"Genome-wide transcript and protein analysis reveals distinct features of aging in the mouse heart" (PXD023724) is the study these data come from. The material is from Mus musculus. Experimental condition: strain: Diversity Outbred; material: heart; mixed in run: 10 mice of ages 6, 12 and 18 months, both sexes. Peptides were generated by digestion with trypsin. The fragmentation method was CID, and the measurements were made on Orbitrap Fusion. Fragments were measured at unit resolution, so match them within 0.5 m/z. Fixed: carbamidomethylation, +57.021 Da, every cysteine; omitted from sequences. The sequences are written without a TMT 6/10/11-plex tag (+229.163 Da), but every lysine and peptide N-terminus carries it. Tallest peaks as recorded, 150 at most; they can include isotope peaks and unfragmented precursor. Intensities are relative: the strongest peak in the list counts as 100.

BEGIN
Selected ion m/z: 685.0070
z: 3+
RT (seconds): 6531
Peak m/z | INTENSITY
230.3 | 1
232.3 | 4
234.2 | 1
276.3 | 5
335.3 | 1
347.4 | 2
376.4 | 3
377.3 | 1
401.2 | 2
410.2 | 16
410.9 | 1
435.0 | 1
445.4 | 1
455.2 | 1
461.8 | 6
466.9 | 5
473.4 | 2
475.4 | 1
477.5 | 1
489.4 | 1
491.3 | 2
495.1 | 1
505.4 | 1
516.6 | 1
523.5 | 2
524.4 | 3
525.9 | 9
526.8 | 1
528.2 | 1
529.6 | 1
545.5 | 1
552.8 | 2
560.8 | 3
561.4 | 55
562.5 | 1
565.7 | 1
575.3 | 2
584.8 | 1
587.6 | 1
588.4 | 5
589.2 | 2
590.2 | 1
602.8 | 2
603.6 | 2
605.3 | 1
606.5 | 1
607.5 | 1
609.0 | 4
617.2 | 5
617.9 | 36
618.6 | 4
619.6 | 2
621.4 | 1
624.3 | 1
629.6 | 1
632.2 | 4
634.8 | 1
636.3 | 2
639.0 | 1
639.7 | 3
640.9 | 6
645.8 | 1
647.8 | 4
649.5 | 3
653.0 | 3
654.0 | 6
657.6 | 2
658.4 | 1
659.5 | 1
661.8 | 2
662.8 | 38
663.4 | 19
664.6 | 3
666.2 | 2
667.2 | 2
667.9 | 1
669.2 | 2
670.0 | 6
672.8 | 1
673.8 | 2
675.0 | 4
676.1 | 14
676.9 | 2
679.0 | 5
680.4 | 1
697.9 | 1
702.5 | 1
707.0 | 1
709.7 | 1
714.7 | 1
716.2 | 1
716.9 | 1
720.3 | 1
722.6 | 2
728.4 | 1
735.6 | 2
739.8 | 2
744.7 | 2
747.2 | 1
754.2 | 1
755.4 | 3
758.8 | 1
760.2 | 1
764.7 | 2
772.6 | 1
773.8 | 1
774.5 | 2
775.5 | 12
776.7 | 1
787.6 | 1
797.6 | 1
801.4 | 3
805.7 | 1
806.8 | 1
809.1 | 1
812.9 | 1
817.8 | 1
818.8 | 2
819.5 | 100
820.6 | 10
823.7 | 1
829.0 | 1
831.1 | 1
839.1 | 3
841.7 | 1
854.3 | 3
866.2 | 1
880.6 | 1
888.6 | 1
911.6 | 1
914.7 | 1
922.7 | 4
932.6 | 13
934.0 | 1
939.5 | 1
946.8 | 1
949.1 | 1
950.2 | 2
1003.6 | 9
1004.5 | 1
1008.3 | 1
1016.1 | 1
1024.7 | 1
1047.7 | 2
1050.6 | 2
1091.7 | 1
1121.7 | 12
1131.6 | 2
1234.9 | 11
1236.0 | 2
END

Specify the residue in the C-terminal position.
R (arginine).

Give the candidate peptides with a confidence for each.
ISDTEFQALPM[Oxidation]DLDGR (almost certain)

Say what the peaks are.
232.3 [y2], 347.4 [y3], 410.2 [y7^2], 466.9 [y8^2], 525.9 [b7^2], 561.4 [b8^2], 575.3 [y5], 609.0 [b9-H2O^2], 617.9 [b9^2], 775.5 [b5], 801.4 [y7-H2O], 819.5 [y7], 820.6 [y7+i], 922.7 [b6], 932.6 [y8], 1003.6 [y9], 1004.5 [y9+i], 1121.7 [b8], 1234.9 [b9], 1236.0 [b9+i]

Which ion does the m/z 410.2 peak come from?
The identity of the m/z 410.2 peak is y7^2: the last 7 residues (PMDLDGR), charge 2+.

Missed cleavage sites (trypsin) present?
There are none.

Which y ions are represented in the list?
y2, y3, y5, y7, y8 and y9.